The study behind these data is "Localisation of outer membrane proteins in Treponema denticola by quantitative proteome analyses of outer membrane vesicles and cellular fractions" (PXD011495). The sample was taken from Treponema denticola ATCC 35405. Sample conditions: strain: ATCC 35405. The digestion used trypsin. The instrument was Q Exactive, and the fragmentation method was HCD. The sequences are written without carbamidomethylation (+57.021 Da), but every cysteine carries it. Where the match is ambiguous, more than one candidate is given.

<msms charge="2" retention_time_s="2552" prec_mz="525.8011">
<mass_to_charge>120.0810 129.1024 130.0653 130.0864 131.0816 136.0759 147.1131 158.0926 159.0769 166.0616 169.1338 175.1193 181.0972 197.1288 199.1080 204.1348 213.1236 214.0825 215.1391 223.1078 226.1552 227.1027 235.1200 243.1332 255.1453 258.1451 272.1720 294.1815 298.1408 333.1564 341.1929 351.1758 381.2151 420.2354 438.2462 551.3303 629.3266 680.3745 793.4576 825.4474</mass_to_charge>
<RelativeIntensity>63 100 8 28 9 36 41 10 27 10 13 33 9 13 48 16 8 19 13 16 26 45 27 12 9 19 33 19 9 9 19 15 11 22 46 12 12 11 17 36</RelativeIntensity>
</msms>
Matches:
  TGVLELPHGK | 0.99
Modifications: none | Formula: C47H79N13O14 | Explained intensity: 39% | Bonds covered: 8 of 9 | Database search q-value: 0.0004 | Source protein: Queuine tRNA-ribosyltransferase (tgt, Q73QK5) | Species: Treponema denticola
Peak assignments:
mz,ion
129.1024,y1-H2O
130.0864,y1-NH3
131.0816,a2
147.1131,y1
159.0769,b2
204.1348,y2
258.1451,b3
341.1929,y3
420.2354,y4-H2O
438.2462,y4
551.3303,y5
680.3745,y6
793.4576,y7